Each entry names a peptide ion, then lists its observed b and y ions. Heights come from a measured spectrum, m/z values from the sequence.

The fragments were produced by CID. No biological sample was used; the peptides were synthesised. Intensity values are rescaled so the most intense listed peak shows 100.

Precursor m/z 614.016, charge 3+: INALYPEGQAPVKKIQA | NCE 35
<pre>
(218.114 1) (y_2)
(228.134 6) (b_2)
(299.171 11) (b_3)
(331.198 1) (y_3)
(392.258 1) (y_7++)
(412.255 5) (b_4)
(427.777 1) (y_8++)
(459.293 1) (y_4)
(520.317 3) (y_10++)
(575.319 13) (b_5)
(584.838 2) (y_11++)
(587.388 1) (y_5)
(633.364 100) (y_12++)
(672.372 1) (b_6)
(686.456 1) (y_6)
(714.896 73) (y_13++)
(755.425 1) (b_14++)
(771.438 35) (y_14++)
(783.509 1) (y_7)
(801.414 1) (b_7)
(806.956 51) (y_15++)
(811.967 1) (b_15++)
(854.546 1) (y_8)
(858.436 1) (b_8)
(863.978 10) (y_16++)
(982.604 1) (y_9)
(986.494 1) (b_9)
(1039.626 1) (y_10)
(1168.668 1) (y_11)
</pre>

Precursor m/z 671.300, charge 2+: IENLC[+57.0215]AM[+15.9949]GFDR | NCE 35
<pre>
(243.134 14) (b_2)
(290.146 9) (y_2)
(321.139 1) (y_5++)
(356.658 1) (y_6++)
(357.177 24) (b_3)
(437.214 9) (y_3)
(470.261 16) (b_4)
(493.215 3) (y_8++)
(494.236 37) (y_4)
(550.237 41) (y_9++)
(614.758 7) (y_10++)
(630.292 15) (b_5)
(641.271 29) (y_5)
(701.329 6) (b_6)
(712.308 50) (y_6)
(848.364 11) (b_7)
(872.339 100) (y_7)
(905.386 2) (b_8)
(985.423 24) (y_8)
(1052.454 6) (b_9)
(1099.466 43) (y_9)
(1167.481 6) (b_10)
(1228.509 2) (y_10)
</pre>

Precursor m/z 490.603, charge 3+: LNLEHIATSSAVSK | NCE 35
<pre>
(147.113 1) (y_1)
(167.110 1) (y_3++)
(202.629 1) (y_4++)
(228.134 22) (b_2)
(234.145 3) (y_2)
(246.145 1) (y_5++)
(289.661 1) (y_6++)
(304.164 1) (b_5++)
(333.213 3) (y_3)
(340.185 4) (y_7++)
(341.218 4) (b_3)
(375.703 1) (y_8++)
(404.250 5) (y_4)
(432.245 2) (y_9++)
(470.261 2) (b_4)
(490.264 1) (b_9++)
(491.282 1) (y_5)
(578.314 14) (y_6)
(607.320 7) (b_5)
(618.833 1) (b_12++)
(621.838 1) (y_12++)
(662.349 3) (b_13++)
(679.362 100) (y_7)
(720.404 2) (b_6)
(750.399 11) (y_8)
(791.441 3) (b_7)
(863.483 2) (y_9)
(892.489 1) (b_8)
(979.521 1) (b_9)
(1000.542 1) (y_10)
(1129.585 1) (y_11)
(1137.590 1) (b_11)
(1236.658 1) (b_12)
</pre>

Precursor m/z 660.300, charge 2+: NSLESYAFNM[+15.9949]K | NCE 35
<pre>
(202.082 7) (b_2)
(294.148 7) (y_2)
(313.652 1) (y_5++)
(315.166 34) (b_3)
(408.191 61) (y_3)
(444.209 31) (b_4)
(503.221 2) (y_8++)
(531.241 11) (b_5)
(555.260 59) (y_4)
(559.763 31) (y_9++)
(603.279 10) (y_10++)
(626.297 59) (y_5)
(694.304 10) (b_6)
(765.341 19) (b_7)
(789.360 37) (y_6)
(876.392 100) (y_7)
(912.410 23) (b_8)
(1005.435 95) (y_8)
(1026.453 8) (b_9)
(1118.519 30) (y_9)
(1173.488 7) (b_10)
(1205.551 1) (y_10)
</pre>

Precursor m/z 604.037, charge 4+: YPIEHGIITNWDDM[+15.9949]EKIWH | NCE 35
<pre>
(195.117 1) (y_4+++)
(228.124 2) (y_3++)
(238.131 1) (y_5+++)
(261.123 8) (b_2)
(287.143 1) (y_6+++)
(292.171 2) (y_4++)
(320.658 7) (b_5++)
(325.485 3) (y_7+++)
(342.156 8) (y_2)
(349.169 7) (b_6++)
(356.692 3) (y_5++)
(374.207 3) (b_3)
(405.711 26) (b_7++)
(425.854 8) (y_9+++)
(430.210 13) (y_6++)
(455.240 6) (y_3)
(462.253 21) (b_8++)
(487.724 29) (y_7++)
(497.550 15) (y_11+++)
(535.245 26) (y_12+++)
(545.237 13) (y_8++)
(569.798 27) (b_10++)
(583.335 17) (y_4)
(591.947 11) (y_14+++)
(637.633 6) (y_15+++)
(638.277 37) (y_9++)
(640.309 17) (b_5)
(653.637 7) (b_16+++)
(691.331 44) (b_17+++)
(695.298 75) (y_10++)
(697.330 26) (b_6)
(712.378 15) (y_5)
(718.342 91) (y_17+++)
(720.351 16) (b_12++)
(745.822 81) (y_11++)
(753.358 16) (b_18+++)
(777.865 27) (b_13++)
(802.364 100) (y_12++)
(810.414 37) (b_7)
(851.383 4) (b_14++)
(859.413 21) (y_6)
(887.417 15) (y_14++)
(915.904 2) (b_15++)
(923.499 14) (b_8)
(955.946 5) (y_15++)
(974.440 3) (y_7)
(979.951 3) (b_16++)
(1020.468 5) (y_16++)
(1024.546 3) (b_9)
(1036.493 9) (b_17++)
(1077.010 1) (y_17++)
(1089.467 3) (y_8)
(1125.536 1) (y_18++)
(1129.533 1) (b_18++)
(1138.589 3) (b_10)
(1275.546 1) (y_9)
(1324.668 1) (b_11)
(1439.695 1) (b_12)
(1490.637 1) (y_11)
(1554.722 1) (b_13)
</pre>

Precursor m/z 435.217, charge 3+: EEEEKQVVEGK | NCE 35
<pre>
(147.113 3) (y_1)
(167.092 1) (y_3++)
(204.134 100) (y_2)
(216.626 27) (y_4++)
(259.092 13) (b_2)
(266.160 24) (y_5++)
(323.140 2) (b_5++)
(330.190 11) (y_6++)
(333.177 62) (y_3)
(387.169 3) (b_6++)
(388.135 2) (b_3)
(394.237 70) (y_7++)
(432.245 1) (y_4)
(458.759 32) (y_8++)
(486.238 2) (b_8++)
(517.178 1) (b_4)
(523.280 33) (y_9++)
(531.314 98) (y_5)
(550.759 7) (b_9++)
(579.270 1) (b_10++)
(587.801 2) (y_10++)
(645.273 9) (b_5)
(659.372 3) (y_6)
(773.331 1) (b_6)
(787.467 1) (y_7)
(872.400 1) (b_7)
(971.468 1) (b_8)
</pre>

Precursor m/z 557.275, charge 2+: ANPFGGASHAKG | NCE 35
<pre>
(186.087 2) (b_2)
(204.134 1) (y_2)
(275.171 1) (y_3)
(283.140 1) (b_3)
(314.164 1) (y_7++)
(412.230 2) (y_4)
(416.209 1) (y_9++)
(430.208 1) (b_4)
(455.712 2) (b_10++)
(464.735 100) (y_10++)
(487.230 3) (b_5)
(499.262 3) (y_5)
(519.759 11) (b_11++)
(521.757 4) (y_11++)
(544.251 1) (b_6)
(570.299 1) (y_6)
(615.289 1) (b_7)
(627.321 3) (y_7)
(684.342 10) (y_8)
(702.321 1) (b_8)
(831.411 3) (y_9)
(839.379 2) (b_9)
(910.417 3) (b_10)
(928.464 11) (y_10)
</pre>

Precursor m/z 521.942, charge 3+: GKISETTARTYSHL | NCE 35
<pre>
(186.124 13) (b_2)
(258.145 1) (b_5++)
(260.132 1) (y_4++)
(269.161 2) (y_2)
(299.208 9) (b_3)
(310.656 1) (y_5++)
(356.193 2) (y_3)
(359.193 1) (b_7++)
(386.240 1) (b_4)
(388.706 1) (y_6++)
(424.225 1) (y_7++)
(472.762 3) (b_9++)
(474.749 3) (y_8++)
(515.282 2) (b_5)
(525.272 1) (y_9++)
(589.794 12) (y_10++)
(604.817 1) (b_11++)
(616.330 2) (b_6)
(620.304 1) (y_5)
(633.310 66) (y_11++)
(648.333 9) (b_12++)
(689.852 100) (y_12++)
(716.863 15) (b_13++)
(717.378 15) (b_7)
(753.899 1) (y_13++)
(776.405 1) (y_6)
(788.415 1) (b_8)
(847.442 1) (y_7)
(944.516 1) (b_9)
(948.490 1) (y_8)
(1049.537 1) (y_9)
(1178.580 1) (y_10)
(1208.627 1) (b_11)
(1265.612 1) (y_11)
(1295.659 1) (b_12)
</pre>

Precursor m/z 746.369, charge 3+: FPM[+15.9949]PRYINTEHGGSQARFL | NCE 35
<pre>
(218.139 1) (y_3++)
(245.128 4) (b_2)
(279.170 3) (y_2)
(323.163 1) (b_5++)
(361.203 1) (y_6++)
(392.164 1) (b_3)
(418.225 2) (y_8++)
(435.271 3) (y_3)
(461.236 1) (b_7++)
(486.754 58) (y_9++)
(489.217 2) (b_4)
(506.309 10) (y_4)
(518.258 4) (b_8++)
(551.275 3) (y_10++)
(601.799 15) (y_11++)
(633.303 19) (b_10++)
(634.367 7) (y_5)
(645.318 12) (b_5)
(658.821 15) (y_12++)
(701.832 36) (b_11++)
(715.363 34) (y_13++)
(721.399 25) (y_6)
(730.343 19) (b_12++)
(758.854 5) (b_13++)
(778.421 27) (y_7)
(796.894 6) (y_14++)
(802.370 6) (b_14++)
(808.381 3) (b_6)
(835.442 100) (y_8)
(866.399 10) (b_15++)
(901.918 6) (b_16++)
(921.465 6) (b_7)
(923.471 32) (y_16++)
(972.501 32) (y_9)
(979.968 5) (b_17++)
(996.989 13) (y_17++)
(1035.508 8) (b_8)
(1045.516 7) (y_18++)
(1053.502 9) (b_18++)
(1101.544 5) (y_10)
(1136.556 4) (b_9)
(1202.591 10) (y_11)
(1265.598 28) (b_10)
(1316.634 1) (y_12)
(1402.657 1) (b_11)
(1731.791 1) (b_15)
</pre>

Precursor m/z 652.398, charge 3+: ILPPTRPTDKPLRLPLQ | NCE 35
<pre>
(227.175 3) (b_2)
(260.160 1) (y_2)
(324.228 1) (b_3)
(357.213 1) (y_3)
(370.245 1) (y_6++)
(388.245 1) (b_7++)
(418.771 3) (y_7++)
(438.769 1) (b_8++)
(470.297 1) (y_4)
(482.819 4) (y_8++)
(522.329 1) (b_5)
(540.332 1) (y_9++)
(560.330 1) (b_10++)
(608.856 1) (b_11++)
(626.398 1) (y_5)
(665.398 1) (b_12++)
(678.430 1) (b_6)
(717.433 1) (y_12++)
(739.482 1) (y_6)
(743.449 1) (b_13++)
(767.957 1) (y_13++)
(775.482 1) (b_7)
(816.483 13) (y_14++)
(836.535 4) (y_7)
(848.517 1) (b_15++)
(865.010 100) (y_15++)
(876.530 1) (b_8)
(905.059 9) (b_16++)
(921.552 1) (y_16++)
(964.630 2) (y_8)
(991.557 1) (b_9)
(1079.657 1) (y_9)
(1119.652 1) (b_10)
(1216.705 1) (b_11)
</pre>

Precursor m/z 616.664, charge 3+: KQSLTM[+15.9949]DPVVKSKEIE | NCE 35
<pre>
(229.142 1) (b_4++)
(257.161 2) (b_2)
(261.145 3) (y_2)
(303.161 1) (y_5++)
(344.193 2) (b_3)
(353.184 1) (b_6++)
(367.208 2) (y_6++)
(390.187 1) (y_3)
(410.697 3) (b_7++)
(416.742 7) (y_7++)
(457.277 3) (b_4)
(459.223 6) (b_8++)
(466.277 2) (y_8++)
(508.758 2) (b_9++)
(518.282 4) (y_4)
(558.292 15) (b_10++)
(558.325 15) (b_5)
(572.316 6) (y_10++)
(605.314 11) (y_5)
(645.834 3) (y_11++)
(665.855 2) (b_12++)
(696.358 10) (y_12++)
(705.360 3) (b_6)
(729.903 4) (b_13++)
(733.409 18) (y_6)
(752.900 3) (y_13++)
(794.424 12) (b_14++)
(796.416 24) (y_14++)
(820.387 100) (b_7)
(832.477 26) (y_7)
(850.966 12) (b_15++)
(860.445 47) (y_15++)
(917.440 2) (b_8)
(931.546 3) (y_8)
(1016.508 6) (b_9)
(1028.599 10) (y_9)
(1115.577 5) (b_10)
(1143.626 1) (y_10)
(1243.672 1) (b_11)
(1290.661 1) (y_11)
(1330.703 1) (b_12)
(1391.709 1) (y_12)
(1504.793 1) (y_13)
</pre>

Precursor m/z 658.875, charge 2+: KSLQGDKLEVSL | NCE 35
<pre>
(216.134 2) (b_2)
(219.134 9) (y_2)
(315.166 1) (b_6++)
(318.202 4) (y_3)
(329.218 5) (b_3)
(379.214 1) (b_7++)
(402.229 1) (y_7++)
(435.756 3) (b_8++)
(447.245 2) (y_4)
(457.277 10) (b_4)
(500.277 14) (b_9++)
(514.298 4) (b_5)
(549.811 100) (b_10++)
(551.311 3) (y_10++)
(560.329 1) (y_5)
(593.327 54) (b_11++)
(594.827 2) (y_11++)
(629.325 32) (b_6)
(688.424 12) (y_6)
(757.420 13) (b_7)
(803.451 4) (y_7)
(860.472 19) (y_8)
(870.504 13) (b_8)
(988.531 5) (y_9)
(999.547 35) (b_9)
(1098.615 20) (b_10)
(1101.615 9) (y_10)
(1185.647 1) (b_11)
(1188.647 24) (y_11)
</pre>

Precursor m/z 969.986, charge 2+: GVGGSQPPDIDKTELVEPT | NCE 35
<pre>
(346.161 8) (y_3)
(358.172 1) (b_5)
(445.229 1) (y_4)
(486.231 9) (b_6)
(516.266 1) (y_9++)
(558.313 1) (y_5)
(583.283 2) (b_7)
(630.322 1) (y_11++)
(678.848 1) (y_12++)
(680.336 1) (b_8)
(687.356 1) (y_6)
(691.333 1) (b_14++)
(727.375 6) (y_13++)
(747.875 7) (b_15++)
(788.404 10) (y_7)
(791.404 1) (y_14++)
(795.363 5) (b_9)
(797.410 16) (b_16++)
(834.920 2) (y_15++)
(861.931 100) (b_17++)
(863.431 9) (y_16++)
(891.941 7) (y_17++)
(908.447 7) (b_10)
(910.457 10) (b_18++)
(916.499 4) (y_8)
(941.476 1) (y_18++)
(1023.474 5) (b_11)
(1031.526 6) (y_9)
(1144.610 3) (y_10)
(1151.569 3) (b_12)
(1252.617 2) (b_13)
(1259.637 1) (y_11)
(1356.689 3) (y_12)
(1381.659 7) (b_14)
(1453.742 42) (y_13)
(1494.743 12) (b_15)
(1581.801 1) (y_14)
(1593.812 58) (b_16)
(1668.833 1) (y_15)
(1722.854 55) (b_17)
(1725.854 2) (y_16)
(1782.876 1) (y_17)
</pre>

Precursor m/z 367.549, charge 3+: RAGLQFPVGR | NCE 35
<pre>
(143.087 1) (b_3++)
(166.108 1) (y_3++)
(175.119 1) (y_1)
(199.629 1) (b_4++)
(214.634 46) (y_4++)
(228.146 1) (b_2)
(232.140 3) (y_2)
(263.658 31) (b_5++)
(285.167 1) (b_3)
(288.169 13) (y_5++)
(331.209 5) (y_3)
(337.193 50) (b_6++)
(352.198 2) (y_6++)
(385.719 6) (b_7++)
(398.251 9) (b_4)
(408.740 1) (y_7++)
(428.262 100) (y_4)
(435.253 2) (b_8++)
(437.251 1) (y_8++)
(463.764 1) (b_9++)
(472.769 1) (y_9++)
(526.310 52) (b_5)
(575.330 30) (y_5)
(673.378 22) (b_6)
(703.389 1) (y_6)
</pre>